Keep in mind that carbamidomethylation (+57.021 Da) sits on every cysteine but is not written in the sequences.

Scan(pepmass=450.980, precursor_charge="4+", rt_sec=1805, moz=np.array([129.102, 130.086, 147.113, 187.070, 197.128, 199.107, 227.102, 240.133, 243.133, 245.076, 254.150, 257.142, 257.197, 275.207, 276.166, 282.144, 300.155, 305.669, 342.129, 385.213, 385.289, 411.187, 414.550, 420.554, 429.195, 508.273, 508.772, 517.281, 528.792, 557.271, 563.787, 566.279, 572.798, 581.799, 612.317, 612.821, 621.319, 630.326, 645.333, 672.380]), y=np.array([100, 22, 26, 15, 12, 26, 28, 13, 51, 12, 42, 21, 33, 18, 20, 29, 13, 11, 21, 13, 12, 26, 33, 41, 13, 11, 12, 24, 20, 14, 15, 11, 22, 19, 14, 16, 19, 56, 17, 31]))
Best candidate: EGLELPEDEEEKKKQ
Estimated confidence: 60%
Precursor neutral mass: 1799.891 Da
Fragment annotation: 282.144 = b3-18, 411.187 = b4-18, 621.319 = b6-18, 187.070 = b2, 300.155 = b3, 429.195 = b4

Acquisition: The sample was prepared from Homo sapiens. Spectra were acquired by HCD fragmentation.